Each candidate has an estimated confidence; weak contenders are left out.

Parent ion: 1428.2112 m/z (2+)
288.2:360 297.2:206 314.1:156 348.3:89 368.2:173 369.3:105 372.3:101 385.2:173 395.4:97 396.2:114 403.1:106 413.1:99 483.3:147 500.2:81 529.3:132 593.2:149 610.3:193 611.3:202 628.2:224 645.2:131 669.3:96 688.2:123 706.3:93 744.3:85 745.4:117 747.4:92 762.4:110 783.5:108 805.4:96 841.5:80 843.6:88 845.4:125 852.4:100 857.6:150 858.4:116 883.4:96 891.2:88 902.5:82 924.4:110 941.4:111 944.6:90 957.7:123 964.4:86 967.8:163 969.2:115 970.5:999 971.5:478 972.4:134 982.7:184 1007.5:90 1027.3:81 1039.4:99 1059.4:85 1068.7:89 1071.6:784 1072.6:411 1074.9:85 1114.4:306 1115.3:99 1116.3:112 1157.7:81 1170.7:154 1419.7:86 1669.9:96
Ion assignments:
y8	970.5
y9	1071.6
y8 iso1	971.5
y9 iso1	1072.6
y2	288.2
y21++	1114.4
b6	628.2
b3-NH3	297.2
b6-NH3	611.3
b6-H2O	610.3
a4 or y3-H2O	385.2
b3	314.1
y10	1170.7
y6	745.4
b4-NH3	396.2
b9	941.4
b9-NH3	924.4
y3	403.1
b5	500.2
a11	1157.7
Best candidate: QANVSQPDTPFGGGQ[Deamidated]TVVTPQTQIDLR (50%); QANVSQPDTPFGGGQTVVTPQTQIDLR with an M+1 precursor (5%)

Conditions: Enzymatic digestion was performed using trypsin. Setup: Orbitrap Fusion, HCD. Fragment masses are of low resolution, good to about 0.5 m/z.